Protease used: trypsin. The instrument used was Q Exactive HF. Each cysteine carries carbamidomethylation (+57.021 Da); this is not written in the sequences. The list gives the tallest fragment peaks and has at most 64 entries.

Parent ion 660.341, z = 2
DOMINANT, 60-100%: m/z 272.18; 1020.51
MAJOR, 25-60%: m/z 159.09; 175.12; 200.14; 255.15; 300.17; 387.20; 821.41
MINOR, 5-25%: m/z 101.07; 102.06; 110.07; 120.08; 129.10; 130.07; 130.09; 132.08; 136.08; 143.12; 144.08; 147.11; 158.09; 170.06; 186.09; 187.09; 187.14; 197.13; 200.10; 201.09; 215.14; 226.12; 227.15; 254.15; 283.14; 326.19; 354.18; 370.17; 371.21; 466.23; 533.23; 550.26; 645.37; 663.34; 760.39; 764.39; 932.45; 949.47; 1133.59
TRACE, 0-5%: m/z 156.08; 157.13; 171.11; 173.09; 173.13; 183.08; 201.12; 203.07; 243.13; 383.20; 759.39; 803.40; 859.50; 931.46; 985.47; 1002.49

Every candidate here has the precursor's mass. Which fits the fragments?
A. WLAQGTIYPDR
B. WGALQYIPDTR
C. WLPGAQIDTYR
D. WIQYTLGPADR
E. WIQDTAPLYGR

Option A. Matching b and y ions: 11 for A, 3 for B, 4 for C, 4 for D and 4 for E.

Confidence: confident
Peak identities: immonium Q (101.07); immonium Y (136.08); y(1)-NH3+ (158.09); immonium W (159.09); y(1)+ (175.12); int(QG) (186.09); int(TI-CO) (187.14); int(TI-H2O) (197.13); int(AQ) (200.10); int(TI) (215.14); a(2)+ (272.18); b(2)+ (300.17); y(3)-NH3+ (370.17); b(3)+ (371.21); y(3)+ (387.20); y(8)-H2O++ (466.23); y(4)-NH3+ (533.23); y(4)+ (550.26); y(5)+ (663.34); y(6)+ (764.39); y(7)-H2O+ (803.40); y(7)+ (821.41); y(8)-H2O+ (931.46); y(8)-NH3+ (932.45); y(8)+ (949.47); y(9)-H2O+ (1002.49); y(9)+ (1020.51); y(10)+ (1133.59)